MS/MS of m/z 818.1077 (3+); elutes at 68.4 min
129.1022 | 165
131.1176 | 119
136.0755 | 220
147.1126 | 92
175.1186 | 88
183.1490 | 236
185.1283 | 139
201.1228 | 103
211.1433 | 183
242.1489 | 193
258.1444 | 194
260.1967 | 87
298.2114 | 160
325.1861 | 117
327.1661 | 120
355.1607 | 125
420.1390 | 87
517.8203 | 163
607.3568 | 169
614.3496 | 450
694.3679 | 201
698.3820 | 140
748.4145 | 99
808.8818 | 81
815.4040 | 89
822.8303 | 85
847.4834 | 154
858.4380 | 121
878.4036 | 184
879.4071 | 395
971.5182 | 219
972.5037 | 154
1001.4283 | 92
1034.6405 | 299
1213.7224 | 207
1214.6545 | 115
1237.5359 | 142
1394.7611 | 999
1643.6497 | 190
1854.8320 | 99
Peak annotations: y1 147.11, y9 1034.64, y9^2 517.82, y1-18 129.10, immonium Y 136.08
Likeliest peptide: GTLSTTGHSTNYVVPLLLNTHVK
How sure: uncertain, 60%

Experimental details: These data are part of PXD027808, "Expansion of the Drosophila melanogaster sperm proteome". The biological source of the sample is Drosophila melanogaster. Experimental condition: strain: w1118; material: sperm from seminal vesicles; time: 7 days old; medium: cornmeal medium. The sample was digested using trypsin. The instrument in this experiment was Q Exactive.